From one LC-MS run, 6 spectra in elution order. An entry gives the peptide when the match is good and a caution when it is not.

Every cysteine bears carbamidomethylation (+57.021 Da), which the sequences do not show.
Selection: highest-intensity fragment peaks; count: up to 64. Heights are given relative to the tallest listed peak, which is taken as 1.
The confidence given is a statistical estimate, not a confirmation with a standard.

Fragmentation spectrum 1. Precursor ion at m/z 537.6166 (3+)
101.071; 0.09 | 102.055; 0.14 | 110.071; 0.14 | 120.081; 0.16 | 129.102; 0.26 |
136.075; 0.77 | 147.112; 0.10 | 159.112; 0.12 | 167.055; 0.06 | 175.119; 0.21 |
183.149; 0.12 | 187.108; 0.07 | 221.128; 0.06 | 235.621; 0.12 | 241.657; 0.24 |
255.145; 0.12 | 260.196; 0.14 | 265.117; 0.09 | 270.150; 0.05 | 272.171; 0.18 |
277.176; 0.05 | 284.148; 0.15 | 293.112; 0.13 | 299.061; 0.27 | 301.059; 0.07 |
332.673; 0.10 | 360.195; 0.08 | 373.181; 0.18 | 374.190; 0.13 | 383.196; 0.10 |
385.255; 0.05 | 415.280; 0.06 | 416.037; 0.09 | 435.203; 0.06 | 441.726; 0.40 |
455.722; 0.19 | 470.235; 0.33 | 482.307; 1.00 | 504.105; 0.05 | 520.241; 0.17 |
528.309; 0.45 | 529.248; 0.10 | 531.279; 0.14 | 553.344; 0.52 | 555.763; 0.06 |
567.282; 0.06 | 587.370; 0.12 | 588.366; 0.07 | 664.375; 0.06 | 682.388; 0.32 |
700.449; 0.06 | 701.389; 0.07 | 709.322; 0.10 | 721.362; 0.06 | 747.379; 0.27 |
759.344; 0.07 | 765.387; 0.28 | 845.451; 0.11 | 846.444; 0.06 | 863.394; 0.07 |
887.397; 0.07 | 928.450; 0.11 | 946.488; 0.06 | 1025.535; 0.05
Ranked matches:
- SREPPPTYEAPLPR as its M+1 isotope - 0.99
Order taken from the database: S1-E3
Ion assignments: 175.12 [y(1) +R]; 272.17 [y(2) +P]; 385.26 [y(3) +L]; 482.31 [y(4) +P]; 241.66 [y(4)++]; 553.34 [y(5) +A]; 277.18 [y(5)++]; 682.39 [y(6) +E]; 845.45 [y(7) +Y]; 946.49 [y(8) +T]; 373.18 [b(3) +SRE]; 470.24 [b(4) +P]; 235.62 [b(4)++]; 567.28 [b(5) +P]; 284.15 [b(5)++]; 332.67 [b(6)++ +P]; 765.39 [b(7) +T]; 383.20 [b(7)++]; 928.45 [b(8) +Y]; 529.25 [b(9)++ +E]; 255.15 [y(2)-NH3]; 664.38 [y(6)-H2O]; 1025.54 [y(9)-H2O]; 747.38 [b(7)-H2O]; 374.19 [b(7)-H2O++]; 455.72 [b(8)-H2O++]; 520.24 [b(9)-H2O++]; 555.76 [b(10)-H2O++]; 531.28 [precursor-H2O+++]; 265.12 [int(TY)]; 293.11 [int(YE)]; 102.06 [immonium E]; 136.08 [immonium Y]

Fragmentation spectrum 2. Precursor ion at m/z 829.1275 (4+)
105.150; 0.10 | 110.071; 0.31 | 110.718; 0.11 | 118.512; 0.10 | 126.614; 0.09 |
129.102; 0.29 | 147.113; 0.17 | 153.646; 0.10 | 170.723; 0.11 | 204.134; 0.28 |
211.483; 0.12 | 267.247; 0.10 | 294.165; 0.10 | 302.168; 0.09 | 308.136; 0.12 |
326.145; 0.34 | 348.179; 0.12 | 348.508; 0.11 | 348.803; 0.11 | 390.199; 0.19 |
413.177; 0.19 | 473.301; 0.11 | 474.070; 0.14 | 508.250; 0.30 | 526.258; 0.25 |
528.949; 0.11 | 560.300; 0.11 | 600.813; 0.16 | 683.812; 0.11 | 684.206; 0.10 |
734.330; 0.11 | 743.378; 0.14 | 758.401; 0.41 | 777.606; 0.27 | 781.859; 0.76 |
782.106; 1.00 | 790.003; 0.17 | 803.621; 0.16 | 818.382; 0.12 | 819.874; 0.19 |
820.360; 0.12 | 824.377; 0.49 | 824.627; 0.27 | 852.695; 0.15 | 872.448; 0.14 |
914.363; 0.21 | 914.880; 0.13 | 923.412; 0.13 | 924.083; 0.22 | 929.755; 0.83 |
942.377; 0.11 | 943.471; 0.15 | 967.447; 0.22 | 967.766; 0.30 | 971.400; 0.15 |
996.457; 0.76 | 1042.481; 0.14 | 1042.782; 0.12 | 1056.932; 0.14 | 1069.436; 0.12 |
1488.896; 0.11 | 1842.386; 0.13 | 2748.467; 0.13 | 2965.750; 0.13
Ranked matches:
- TSHSLPAEDREEDACELGDKEANPTAVGEGK as its M+1 isotope - 0.90
Order taken from the database: T1-S2, P6-D13, A14-E16, L17-D19, K20-E21, P24-T25, A26-V27, G28-E29
Ion assignments: 147.11 [y(1) +K]; 204.13 [y(2) +G]; 390.20 [y(4) +GE]; 560.30 [y(6) +AV]; 758.40 [y(8) +PT]; 872.45 [y(9) +N]; 943.47 [y(10) +A]; 600.81 [y(12)++ +KE]; 743.38 [y(15)++ +LGD]; 929.76 [y(26)+++]; 967.45 [y(27)+++ +L]; 996.46 [y(28)+++ +S]; 781.86 [y(29)++++ +H]; 326.15 [b(3) +TSH]; 413.18 [b(4) +S]; 526.26 [b(5) +L]; 734.33 [b(13)++]; 914.36 [b(16)++ +ACE]; 1056.93 [b(19)++ +LGD]; 129.10 [y(1)-H2O]; 308.14 [b(3)-H2O]; 508.25 [b(5)-H2O]; 824.38 [precursor-H2O++++]; 824.63 [precursor-NH3++++]; 110.07 [immonium H]; 782.11 [y(29)++++ iso1]

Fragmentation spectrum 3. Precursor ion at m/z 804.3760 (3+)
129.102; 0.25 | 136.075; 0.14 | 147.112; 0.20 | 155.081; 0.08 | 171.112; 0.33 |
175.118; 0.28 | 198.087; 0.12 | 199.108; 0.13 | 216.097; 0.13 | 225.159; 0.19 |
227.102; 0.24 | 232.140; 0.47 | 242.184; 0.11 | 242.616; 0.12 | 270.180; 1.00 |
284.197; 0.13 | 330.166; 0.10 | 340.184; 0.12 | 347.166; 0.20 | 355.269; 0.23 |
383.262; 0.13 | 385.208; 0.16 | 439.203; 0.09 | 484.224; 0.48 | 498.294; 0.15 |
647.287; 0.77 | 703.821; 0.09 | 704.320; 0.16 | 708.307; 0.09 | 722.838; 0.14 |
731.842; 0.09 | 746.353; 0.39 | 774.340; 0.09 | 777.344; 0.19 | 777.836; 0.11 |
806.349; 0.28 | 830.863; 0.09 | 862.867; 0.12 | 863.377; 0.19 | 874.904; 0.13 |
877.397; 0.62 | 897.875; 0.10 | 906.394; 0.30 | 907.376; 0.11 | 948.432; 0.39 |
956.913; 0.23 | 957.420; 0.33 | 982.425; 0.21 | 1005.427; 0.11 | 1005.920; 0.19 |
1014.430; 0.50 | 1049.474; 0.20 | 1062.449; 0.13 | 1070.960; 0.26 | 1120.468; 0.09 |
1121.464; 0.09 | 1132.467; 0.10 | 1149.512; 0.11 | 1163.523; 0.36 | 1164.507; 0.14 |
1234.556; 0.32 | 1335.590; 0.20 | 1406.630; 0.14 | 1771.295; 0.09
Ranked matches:
- LGVLDTSNGM(+15.99)ATANTAMVYHDGR as its M+1 isotope - 0.99
Order taken from the database: L1-G2, N8-G9
Ion assignments: 175.12 [y(1) +R]; 232.14 [y(2) +G]; 347.17 [y(3) +D]; 484.22 [y(4) +H]; 242.62 [y(4)++]; 647.29 [y(5) +Y]; 746.35 [y(6) +V]; 877.40 [y(7) +M]; 439.20 [y(7)++]; 948.43 [y(8) +A]; 1049.47 [y(9) +T]; 1163.52 [y(10) +N]; 1234.56 [y(11) +A]; 1335.59 [y(12) +T]; 1406.63 [y(13) +A]; 703.82 [y(13)++]; 777.34 [y(14)++ +M(+15.99)]; 862.87 [y(16)++ +NG]; 906.39 [y(17)++ +S]; 956.91 [y(18)++ +T]; 1014.43 [y(19)++ +D]; 1070.96 [y(20)++ +L]; 171.11 [b(2) +LG]; 270.18 [b(3) +V]; 383.26 [b(4) +L]; 498.29 [b(5) +D]; 897.88 [y(17)-NH3++]; 982.43 [y(19)-CH4SO++]; 1005.43 [y(19)-H2O++]; 1005.92 [y(19)-NH3++]; 1062.45 [y(20)-NH3++]; 242.18 [a(3)]; 355.27 [a(4)]; 198.09 [int(NT-H2O)]; 216.10 [int(NT)]; 330.17 [int(LDT)]; 385.21 [int(GVLD)]; 136.08 [immonium Y]; 704.32 [y(13)++ iso1]; 863.38 [y(16)++ iso1]; 957.42 [y(18)++ iso1]

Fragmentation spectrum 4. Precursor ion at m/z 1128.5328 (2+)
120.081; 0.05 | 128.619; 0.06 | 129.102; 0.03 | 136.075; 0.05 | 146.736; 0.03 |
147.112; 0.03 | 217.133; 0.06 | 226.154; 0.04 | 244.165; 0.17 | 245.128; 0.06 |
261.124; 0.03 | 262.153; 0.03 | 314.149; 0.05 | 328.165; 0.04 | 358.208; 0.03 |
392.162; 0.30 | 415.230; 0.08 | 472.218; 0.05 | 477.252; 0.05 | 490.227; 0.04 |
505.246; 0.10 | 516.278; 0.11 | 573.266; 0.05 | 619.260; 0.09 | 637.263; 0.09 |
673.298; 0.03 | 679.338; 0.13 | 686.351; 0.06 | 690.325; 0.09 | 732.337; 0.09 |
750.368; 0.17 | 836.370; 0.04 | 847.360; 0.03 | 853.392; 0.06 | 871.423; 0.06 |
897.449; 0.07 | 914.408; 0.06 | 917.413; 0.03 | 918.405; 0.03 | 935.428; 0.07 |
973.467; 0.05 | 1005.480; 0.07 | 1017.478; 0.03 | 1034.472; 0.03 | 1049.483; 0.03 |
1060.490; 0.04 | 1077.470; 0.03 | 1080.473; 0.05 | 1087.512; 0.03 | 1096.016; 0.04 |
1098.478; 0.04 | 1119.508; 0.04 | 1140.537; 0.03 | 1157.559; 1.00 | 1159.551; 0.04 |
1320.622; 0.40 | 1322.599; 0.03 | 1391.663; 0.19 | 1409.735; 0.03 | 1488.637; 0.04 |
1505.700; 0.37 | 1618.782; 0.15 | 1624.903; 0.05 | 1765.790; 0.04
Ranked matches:
- TGSPFM(+15.99)INAYPYFAYTGNPK as its M+1 isotope - 0.99
Order taken from the database: T1-S3, P4-F5, I7-N8
Ion assignments: 147.11 [y(1) +K]; 244.17 [y(2) +P]; 358.21 [y(3) +N]; 415.23 [y(4) +G]; 516.28 [y(5) +T]; 679.34 [y(6) +Y]; 750.37 [y(7) +A]; 897.45 [y(8) +F]; 1060.49 [y(9) +Y]; 1157.56 [y(10) +P]; 1320.62 [y(11) +Y]; 1391.66 [y(12) +A]; 1618.78 [y(14) +IN]; 1005.48 [y(17)++ +PFM(+15.99)]; 490.23 [b(5)]; 637.26 [b(6) +M(+15.99)]; 935.43 [b(9) +INA]; 1098.48 [b(10) +Y]; 129.10 [y(1)-H2O]; 226.15 [y(2)-H2O]; 1140.54 [y(10)-NH3]; 472.22 [b(5)-H2O]; 573.27 [b(6)-CH4SO]; 619.26 [b(6)-H2O]; 686.35 [b(7)-CH4SO]; 732.34 [b(7)-H2O]; 847.36 [b(8)-NH3]; 871.42 [b(9)-CH4SO]; 917.41 [b(9)-H2O]; 918.41 [b(9)-NH3]; 1080.47 [b(10)-H2O]; 1488.64 [b(13)-NH3]; 1119.51 [precursor-NH3++]; 217.13 [int(PF-CO)]; 245.13 [int(PF)]; 261.12 [int(M(+15.99)I)]; 392.16 [int(PFM(+15.99))]; 505.25 [int(PFM(+15.99)I)]; 690.33 [int(PFM(+15.99)INA)]; 120.08 [immonium F]; 136.08 [immonium Y]

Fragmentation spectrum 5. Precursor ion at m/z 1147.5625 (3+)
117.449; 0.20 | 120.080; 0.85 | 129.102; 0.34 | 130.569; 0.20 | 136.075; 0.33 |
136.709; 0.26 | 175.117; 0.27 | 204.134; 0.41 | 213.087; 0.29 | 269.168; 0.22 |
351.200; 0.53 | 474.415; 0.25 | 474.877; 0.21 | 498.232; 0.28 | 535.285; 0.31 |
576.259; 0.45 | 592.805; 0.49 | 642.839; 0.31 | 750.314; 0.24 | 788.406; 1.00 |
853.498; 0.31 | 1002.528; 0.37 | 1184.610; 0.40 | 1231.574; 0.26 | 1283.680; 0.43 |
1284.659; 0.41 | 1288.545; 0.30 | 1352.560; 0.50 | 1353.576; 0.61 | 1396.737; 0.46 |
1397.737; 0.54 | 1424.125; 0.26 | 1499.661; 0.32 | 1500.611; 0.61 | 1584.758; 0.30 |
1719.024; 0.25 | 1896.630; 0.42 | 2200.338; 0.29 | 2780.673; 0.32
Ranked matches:
- RLIEDILSEDVLAQETLFGFEQ(+0.98)EYTM(+15.99)FGK as its M+2 isotope - 0.55
- RLIEDILSEDVLAQ(+0.98)ETLFGFEQEYTM(+15.99)FGK as its M+2 isotope - 0.25
- RLIEDILSEDVLAQETLFGFEQEYTM(+15.99)FGK as its M+3 isotope - 0.10
The extra dalton could be deamidation or an isotope peak.
Ion assignments under the best match: 204.13 [y(2) +GK]; 351.20 [y(3) +F]; 498.23 [y(4) +M(+15.99)]; 1353.58 [y(11)]; 1500.61 [y(12) +F]; 853.50 [b(7)]; 535.29 [b(9)++ +SE]; 1184.61 [b(10) +D]; 592.81 [b(10)++]; 1283.68 [b(11) +V]; 1396.74 [b(12) +L]; 129.10 [y(1)-H2O]; 120.08 [immonium F]; 136.08 [immonium Y]; 1397.74 [b(12) iso1]

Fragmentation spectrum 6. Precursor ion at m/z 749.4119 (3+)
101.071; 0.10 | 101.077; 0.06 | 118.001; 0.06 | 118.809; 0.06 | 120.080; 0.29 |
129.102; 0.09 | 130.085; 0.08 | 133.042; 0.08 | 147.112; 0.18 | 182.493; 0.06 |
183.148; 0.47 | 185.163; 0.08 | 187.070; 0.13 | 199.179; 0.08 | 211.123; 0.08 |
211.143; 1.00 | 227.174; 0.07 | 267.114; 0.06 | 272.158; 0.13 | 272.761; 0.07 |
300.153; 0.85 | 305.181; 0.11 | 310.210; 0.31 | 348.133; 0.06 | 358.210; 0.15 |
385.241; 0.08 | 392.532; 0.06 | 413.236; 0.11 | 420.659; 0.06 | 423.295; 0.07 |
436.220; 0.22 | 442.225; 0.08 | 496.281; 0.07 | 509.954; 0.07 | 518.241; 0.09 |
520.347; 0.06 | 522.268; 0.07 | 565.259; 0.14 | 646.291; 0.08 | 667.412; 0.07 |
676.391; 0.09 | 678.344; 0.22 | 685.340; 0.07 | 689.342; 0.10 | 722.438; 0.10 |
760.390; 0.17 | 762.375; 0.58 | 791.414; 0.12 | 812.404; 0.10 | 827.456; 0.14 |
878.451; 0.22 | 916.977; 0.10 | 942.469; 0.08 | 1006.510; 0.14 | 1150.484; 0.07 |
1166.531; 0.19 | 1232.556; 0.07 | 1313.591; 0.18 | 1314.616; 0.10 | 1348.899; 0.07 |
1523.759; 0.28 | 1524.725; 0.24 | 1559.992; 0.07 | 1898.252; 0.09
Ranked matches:
- ADLLPLVPLFCQSLLEMGTK as its M+1 isotope - 0.90
Order taken from the database: A1-D2, P5-V7, P8-L9, G18-T19
Ion assignments: 147.11 [y(1) +K]; 305.18 [y(3) +GT]; 436.22 [y(4) +M]; 565.26 [y(5) +E]; 678.34 [y(6) +L]; 791.41 [y(7) +L]; 878.45 [y(8) +S]; 1006.51 [y(9) +Q]; 1166.53 [y(10) +C]; 1313.59 [y(11) +F]; 1523.76 [y(13) +PL]; 762.38 [y(13)++]; 916.98 [y(16)++ +PLV]; 187.07 [b(2) +AD]; 300.15 [b(3) +L]; 413.24 [b(4) +L]; 722.44 [b(7) +PLV]; 129.10 [y(1)-H2O]; 130.09 [y(1)-NH3]; 272.16 [a(3)]; 385.24 [a(4)]; 183.15 [int(LP-CO)]; 199.18 [int(LL-CO)]; 211.14 [int(LP)]; 227.17 [int(LL)]; 310.21 [int(PLV)]; 358.21 [int(PLF)]; 423.30 [int(LPLV)]; 518.24 [int(PLFC)]; 520.35 [int(PLVPL)]; 667.41 [int(PLVPLF)]; 101.07 [immonium Q]; 120.08 [immonium F]; 133.04 [immonium C(cam)]

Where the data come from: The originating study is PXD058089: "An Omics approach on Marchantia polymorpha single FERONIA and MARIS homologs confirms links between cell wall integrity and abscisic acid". Taxonomy: Marchantia polymorpha. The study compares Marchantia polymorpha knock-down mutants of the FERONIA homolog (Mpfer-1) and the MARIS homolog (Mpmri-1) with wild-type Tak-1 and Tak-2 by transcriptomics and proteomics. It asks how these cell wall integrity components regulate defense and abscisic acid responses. Sample details: run type: fraction series; material: thallus with rhizoids; pooled conditions: Tak-1, Tak-2, Mpfer-1, Mpmri-1; extract: strong cation exchange fractionation; fraction: SCX fraction 8. Proteins were proteolysed with trypsin. The fragmentation method was HCD, and the measurements were made on Q Exactive Plus.